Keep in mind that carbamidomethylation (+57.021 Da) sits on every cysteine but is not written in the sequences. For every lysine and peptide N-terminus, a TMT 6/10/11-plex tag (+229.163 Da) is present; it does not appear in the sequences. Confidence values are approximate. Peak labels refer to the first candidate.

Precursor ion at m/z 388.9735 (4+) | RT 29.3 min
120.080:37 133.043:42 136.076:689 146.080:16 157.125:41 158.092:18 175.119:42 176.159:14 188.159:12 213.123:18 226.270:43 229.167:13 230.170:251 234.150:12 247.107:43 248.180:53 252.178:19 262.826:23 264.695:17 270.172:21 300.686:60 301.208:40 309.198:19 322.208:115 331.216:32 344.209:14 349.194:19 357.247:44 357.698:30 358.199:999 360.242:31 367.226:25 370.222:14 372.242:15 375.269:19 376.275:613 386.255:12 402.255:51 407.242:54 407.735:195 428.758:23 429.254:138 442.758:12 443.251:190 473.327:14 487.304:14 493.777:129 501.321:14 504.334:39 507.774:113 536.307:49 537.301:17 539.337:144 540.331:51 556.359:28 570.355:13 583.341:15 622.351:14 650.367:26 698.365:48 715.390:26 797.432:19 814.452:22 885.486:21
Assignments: 136.08 Y immonium | 230.17 intact tag | 270.17 y2++ | 300.69 b3++ | 349.19 b4-H2O++ | 358.20 b4++ | 376.28 y1 | 407.74 b5++ | 443.25 b6++ | 507.77 b7++ | 539.34 y2 | 583.34 b3-NH3 | 650.37 y3-H2O | 698.37 b4-NH3 | 715.39 b4 | 797.43 b5-NH3 | 814.45 b5 | 885.49 b6
Peptide: VRDDVAEYK
Posterior probability: 98%
Modified residues: only the fixed ones; Formula: C63[13C]8H115N15[15N]2O21; Precursor error: -0.9 ppm; Neutral mass: 1551.865 Da; Order not fixed by the main ion series: V1-D3

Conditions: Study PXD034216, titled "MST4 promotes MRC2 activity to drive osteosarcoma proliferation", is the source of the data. Sample organism: Homo sapiens. Digest: trypsin. Precursors were fragmented using HCD; instrument: Orbitrap Fusion.